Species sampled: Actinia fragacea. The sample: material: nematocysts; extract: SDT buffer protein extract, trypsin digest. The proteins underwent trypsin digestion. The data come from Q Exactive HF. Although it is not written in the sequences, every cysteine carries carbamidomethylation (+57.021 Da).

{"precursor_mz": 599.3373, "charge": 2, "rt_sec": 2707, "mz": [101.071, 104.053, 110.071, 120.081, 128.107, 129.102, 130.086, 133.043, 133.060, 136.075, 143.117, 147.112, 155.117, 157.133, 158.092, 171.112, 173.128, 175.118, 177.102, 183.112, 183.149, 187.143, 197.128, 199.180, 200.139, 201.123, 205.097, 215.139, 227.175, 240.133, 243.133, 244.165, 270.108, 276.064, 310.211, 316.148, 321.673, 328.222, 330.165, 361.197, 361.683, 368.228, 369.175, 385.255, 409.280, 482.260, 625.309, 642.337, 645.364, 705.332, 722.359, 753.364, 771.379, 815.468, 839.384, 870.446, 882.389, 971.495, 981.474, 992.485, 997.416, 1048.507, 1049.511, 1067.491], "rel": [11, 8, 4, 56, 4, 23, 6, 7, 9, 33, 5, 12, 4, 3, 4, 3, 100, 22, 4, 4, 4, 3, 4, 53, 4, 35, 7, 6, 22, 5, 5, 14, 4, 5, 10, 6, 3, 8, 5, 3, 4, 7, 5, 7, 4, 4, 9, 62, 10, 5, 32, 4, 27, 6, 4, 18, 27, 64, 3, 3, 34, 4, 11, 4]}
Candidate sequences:
#1 LITVEPCPIR | 99%
Mods: only the fixed ones | Calculated mass: 1196.6587 Da | Error: +1.1 ppm | Protein: Cytosolic 5'-nucleotidase 1A-like (LOC116304146, A0A6P8IRS7) | Stretches of unproven order: P6-C7, P8-I9
Ion assignments: 971.495 [y8]; 642.337 [y5]; 199.180 [a2]; 771.379 [y6]; 175.118 [y1]; 227.175 [b2]; 870.446 [y7]; 310.211 [b3-18]; 625.309 [y5-17]; 328.222 [b3]; 385.255 [y3]; 133.043 [immonium C(cam)]; 368.228 [y3-17]; 330.165 [TVE internal]; 753.364 [y6-18]; 158.092 [y1-17]; 409.280 [b4-18]; 321.673 [y5(2+)]